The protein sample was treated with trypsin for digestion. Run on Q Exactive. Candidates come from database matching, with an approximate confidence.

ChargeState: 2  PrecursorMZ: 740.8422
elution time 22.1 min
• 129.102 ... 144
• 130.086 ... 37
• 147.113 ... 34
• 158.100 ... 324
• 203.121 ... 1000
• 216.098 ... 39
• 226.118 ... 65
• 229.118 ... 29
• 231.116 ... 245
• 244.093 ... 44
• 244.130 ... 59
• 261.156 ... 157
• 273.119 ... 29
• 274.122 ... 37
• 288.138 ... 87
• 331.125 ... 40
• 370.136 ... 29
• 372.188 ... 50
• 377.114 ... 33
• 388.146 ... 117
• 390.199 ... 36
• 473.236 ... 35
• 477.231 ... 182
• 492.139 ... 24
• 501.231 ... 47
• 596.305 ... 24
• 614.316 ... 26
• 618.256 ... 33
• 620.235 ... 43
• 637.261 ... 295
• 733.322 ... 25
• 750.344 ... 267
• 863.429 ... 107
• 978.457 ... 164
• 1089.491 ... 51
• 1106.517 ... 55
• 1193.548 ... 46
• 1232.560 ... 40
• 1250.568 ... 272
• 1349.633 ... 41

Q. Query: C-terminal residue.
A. K, lysine.

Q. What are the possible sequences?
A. MVGSQDILC[Carbamidomethyl]SENK
Match confidence: 99%

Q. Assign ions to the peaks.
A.
129.10,y1-H2O
130.09,y1-NH3
147.11,y1
203.12,a2
216.10,SQ internal
229.12,DI internal
231.12,b2
244.09,QD internal
244.13,y2-NH3
261.16,y2
273.12,GSQ internal
274.12,LC[Carbamidomethyl] internal
288.14,b3
331.13,SQD internal
372.19,y3-H2O
377.11,C[Carbamidomethyl]SE internal
388.15,GSQD internal
390.20,y3
477.23,y4
618.26,b6
620.24,y5-NH3
637.26,y5
733.32,y6-NH3
750.34,y6
863.43,y7
978.46,y8
1089.49,y9-NH3
1106.52,y9
1193.55,y10
1232.56,y11-H2O
1250.57,y11
1349.63,y12

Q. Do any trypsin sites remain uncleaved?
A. Zero missed sites.

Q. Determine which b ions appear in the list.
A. b2, b3 and b6.